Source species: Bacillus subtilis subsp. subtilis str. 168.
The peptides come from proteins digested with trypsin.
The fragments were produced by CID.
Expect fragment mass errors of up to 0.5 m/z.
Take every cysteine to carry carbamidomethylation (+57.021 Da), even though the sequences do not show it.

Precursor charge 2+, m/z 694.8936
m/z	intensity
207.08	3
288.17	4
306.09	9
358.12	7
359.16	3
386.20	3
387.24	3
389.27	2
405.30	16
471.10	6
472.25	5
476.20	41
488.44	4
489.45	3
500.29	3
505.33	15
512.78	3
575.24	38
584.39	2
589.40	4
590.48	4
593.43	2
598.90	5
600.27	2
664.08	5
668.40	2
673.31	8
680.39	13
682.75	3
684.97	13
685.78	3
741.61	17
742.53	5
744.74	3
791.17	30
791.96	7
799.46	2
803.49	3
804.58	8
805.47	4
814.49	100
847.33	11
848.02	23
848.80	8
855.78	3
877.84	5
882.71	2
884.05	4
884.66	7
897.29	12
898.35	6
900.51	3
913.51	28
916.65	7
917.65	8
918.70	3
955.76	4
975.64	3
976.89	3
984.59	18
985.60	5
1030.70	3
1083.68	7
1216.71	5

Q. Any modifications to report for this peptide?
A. Yes, it carries carbamylation on the N-terminus.

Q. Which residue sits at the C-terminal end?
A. Lysine, symbol K.

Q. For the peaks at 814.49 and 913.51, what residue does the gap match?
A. The gap is 99.02, which matches valine (V), residue mass 99.07.

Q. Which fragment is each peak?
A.
- 814.49: y(7)
- 476.20: b(4)
- 575.24: b(5)
- 913.51: y(8)
- 984.59: y(9)
- 405.30: b(3)
- 505.33: y(4)
- 306.09: b(2)
- 1083.68: y(10)
- 884.66: b(8)
- 288.17: b(2)-H2O
- 386.20: y(3)-H2O
- 207.08: b(1)

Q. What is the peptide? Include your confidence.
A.
  (+43.01)-YVVAVPLVTEQK	90%

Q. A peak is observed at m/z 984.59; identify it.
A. m/z 984.59 is assigned as y(9), that is, the last 9 residues (AVPLVTEQK), charge 1+.

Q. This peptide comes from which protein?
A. Inosose isomerase (iolI, P42419), residues 100 to 111.